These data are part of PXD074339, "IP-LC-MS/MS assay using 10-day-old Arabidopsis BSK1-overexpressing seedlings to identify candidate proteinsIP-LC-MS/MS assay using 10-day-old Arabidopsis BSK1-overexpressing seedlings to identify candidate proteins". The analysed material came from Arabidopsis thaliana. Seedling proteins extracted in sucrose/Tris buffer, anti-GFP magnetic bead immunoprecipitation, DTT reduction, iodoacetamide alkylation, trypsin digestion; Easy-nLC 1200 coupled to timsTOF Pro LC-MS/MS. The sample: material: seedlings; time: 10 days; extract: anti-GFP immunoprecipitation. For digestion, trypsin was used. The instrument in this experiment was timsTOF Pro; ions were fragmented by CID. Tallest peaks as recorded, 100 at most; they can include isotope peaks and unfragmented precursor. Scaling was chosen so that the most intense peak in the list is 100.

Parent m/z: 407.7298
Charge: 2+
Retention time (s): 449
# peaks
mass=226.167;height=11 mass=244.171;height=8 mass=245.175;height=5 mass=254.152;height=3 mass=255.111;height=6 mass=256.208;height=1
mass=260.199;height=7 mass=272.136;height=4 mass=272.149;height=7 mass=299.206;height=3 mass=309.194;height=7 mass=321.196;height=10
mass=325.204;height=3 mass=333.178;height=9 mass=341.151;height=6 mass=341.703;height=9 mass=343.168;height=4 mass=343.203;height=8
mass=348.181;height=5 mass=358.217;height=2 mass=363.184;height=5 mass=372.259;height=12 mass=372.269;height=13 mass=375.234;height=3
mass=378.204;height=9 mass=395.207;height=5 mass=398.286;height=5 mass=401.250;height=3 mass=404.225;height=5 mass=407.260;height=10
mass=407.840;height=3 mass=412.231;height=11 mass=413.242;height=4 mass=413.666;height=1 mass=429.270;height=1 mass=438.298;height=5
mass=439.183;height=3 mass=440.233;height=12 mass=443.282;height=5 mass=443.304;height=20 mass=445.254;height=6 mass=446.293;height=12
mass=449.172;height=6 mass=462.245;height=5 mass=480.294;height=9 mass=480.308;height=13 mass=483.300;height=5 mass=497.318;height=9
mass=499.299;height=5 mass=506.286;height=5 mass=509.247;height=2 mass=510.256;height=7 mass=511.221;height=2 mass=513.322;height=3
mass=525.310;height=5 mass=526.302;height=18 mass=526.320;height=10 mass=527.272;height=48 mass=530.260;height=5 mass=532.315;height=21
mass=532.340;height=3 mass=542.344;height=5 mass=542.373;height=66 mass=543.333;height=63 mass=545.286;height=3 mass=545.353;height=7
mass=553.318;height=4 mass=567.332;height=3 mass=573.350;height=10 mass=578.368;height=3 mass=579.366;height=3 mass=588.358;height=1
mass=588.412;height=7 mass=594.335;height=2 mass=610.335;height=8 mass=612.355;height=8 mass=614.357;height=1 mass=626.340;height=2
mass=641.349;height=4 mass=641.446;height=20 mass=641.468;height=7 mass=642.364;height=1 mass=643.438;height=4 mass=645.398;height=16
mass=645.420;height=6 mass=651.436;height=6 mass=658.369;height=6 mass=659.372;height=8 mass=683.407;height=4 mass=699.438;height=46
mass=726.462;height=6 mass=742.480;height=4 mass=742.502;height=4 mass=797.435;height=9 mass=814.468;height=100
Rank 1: DRPASLR
Confidence in the match: 65%
Assignments: y3 375.234 | y5 543.333 | y6 699.438 | b2 272.136 | b4 440.233 | b5 527.272 | y3-NH3 358.217 | y5-NH3 526.302 | y6-NH3 2+ 341.703 | b2-NH3 255.111 | b5-H2O 509.247 | p 814.468